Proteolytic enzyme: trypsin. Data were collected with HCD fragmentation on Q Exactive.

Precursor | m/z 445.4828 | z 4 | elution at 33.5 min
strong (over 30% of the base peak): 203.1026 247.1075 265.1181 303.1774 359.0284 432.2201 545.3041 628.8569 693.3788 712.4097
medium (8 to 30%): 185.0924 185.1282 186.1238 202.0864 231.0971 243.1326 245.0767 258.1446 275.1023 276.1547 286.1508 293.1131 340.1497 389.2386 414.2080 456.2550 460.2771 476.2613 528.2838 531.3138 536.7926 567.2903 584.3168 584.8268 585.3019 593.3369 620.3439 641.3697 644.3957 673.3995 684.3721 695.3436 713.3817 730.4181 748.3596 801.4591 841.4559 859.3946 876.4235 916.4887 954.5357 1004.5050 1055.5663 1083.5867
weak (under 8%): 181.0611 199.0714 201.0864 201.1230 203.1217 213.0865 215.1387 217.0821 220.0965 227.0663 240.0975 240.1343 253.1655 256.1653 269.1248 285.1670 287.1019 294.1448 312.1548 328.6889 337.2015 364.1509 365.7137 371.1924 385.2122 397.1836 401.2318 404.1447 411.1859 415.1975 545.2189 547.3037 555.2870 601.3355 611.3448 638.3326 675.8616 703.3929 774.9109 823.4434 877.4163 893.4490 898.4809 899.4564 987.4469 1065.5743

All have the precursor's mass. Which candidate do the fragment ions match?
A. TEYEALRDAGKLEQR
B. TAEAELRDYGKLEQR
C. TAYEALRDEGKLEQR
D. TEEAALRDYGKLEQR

Answer: A, TEYEALRDAGKLEQR. Matched b and y ions by option: 16 for A, 7 for B, 7 for C and 9 for D.

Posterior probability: 99%
Peak labels: a2 (203.1026); y2 (303.1774); y4 (545.3041); y11^2+ (628.8569); y12^2+ (693.3788); internal EY-28 (265.1181); y3 (432.2201); y6-18 (712.4097); b2 (231.0971); y12-18^2+ (684.3721); y6 (730.4181); internal EY (293.1131); y7 (801.4591); y8 (916.4887); y2-17 (286.1508); y11-17^2+ (620.3439); internal GK (186.1238); y10^2+ (593.3369); y3-18 (414.2080); internal ALRD (456.2550); internal LE (243.1326); y9-17 (1055.5663); internal AL (185.1282); y9^2+ (536.7926); y5 (673.3995); internal EY-18 (275.1023); y10-17^2+ (584.8268); y8-17 (899.4564); y7^2+ (401.2318); y3-17 (415.1975); b2-18 (213.0865); y6^2+ (365.7137); internal LE-28 (215.1387); y13^2+ (774.9109); y8-18 (898.4809); internal EA (201.0864); y5-17^2+ (328.6889); y2-18 (285.1670); internal YEA (364.1509); y5^2+ (337.2015); internal LEQ (371.1924)
Likely interfering peptide: EDLAALEK (2+, m/z 444.74): b2 (245.0767); y2 (276.1547); y3 (389.2386); y4 (460.2771); y5 (531.3138); y6 (644.3957)